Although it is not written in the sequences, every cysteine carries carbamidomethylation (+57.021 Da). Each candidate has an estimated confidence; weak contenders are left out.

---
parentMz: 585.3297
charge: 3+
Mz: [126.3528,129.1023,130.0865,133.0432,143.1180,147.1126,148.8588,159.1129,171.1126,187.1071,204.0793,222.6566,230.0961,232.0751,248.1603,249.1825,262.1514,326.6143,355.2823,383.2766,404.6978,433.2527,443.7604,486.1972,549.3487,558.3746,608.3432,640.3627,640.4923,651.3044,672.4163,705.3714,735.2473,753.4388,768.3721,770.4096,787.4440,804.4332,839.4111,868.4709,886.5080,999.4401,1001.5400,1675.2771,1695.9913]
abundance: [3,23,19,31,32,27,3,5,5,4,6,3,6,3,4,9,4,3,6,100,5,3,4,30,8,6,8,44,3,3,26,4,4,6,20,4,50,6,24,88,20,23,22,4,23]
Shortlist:
- RIIPCLDVDNGRVVK (0.99)
Monoisotopic mass: 1752.9669 Da; Mass error: +0.2 ppm; Share of listed intensity explained: 66%; Cleavages seen: 9 of 14; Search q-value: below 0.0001; From protein: Imidazole glycerol phosphate synthase subunit HisF (hisF, A0A060HT02); Protein positions: 6-20; Organism: Nitrososphaera viennensis
Fragment matches: y1-H2O 129.10, y1-NH3 130.09, Imm-C(cam) 133.04, y1 147.11, a3 355.28, b3 383.28, y8++ 443.76, y5 558.37, b5 640.36, y6 672.42, b12++ 705.37, b6 753.44, y7-NH3 770.41, y7 787.44, b14++ 804.43, b7 868.47, y8 886.51, y9 1001.54

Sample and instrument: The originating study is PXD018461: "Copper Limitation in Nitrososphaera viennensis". The sample derives from Nitrososphaera viennensis EN76. Experimental condition: strain: EN76; material: cells; treatment: copper limitation (TETA chelator); time: 13 days; extract: TRIzol protein extract. The digestion used trypsin. The data come from Q Exactive Plus. Fragment peaks have been charge-reduced to 1+ wherever their charge could be determined.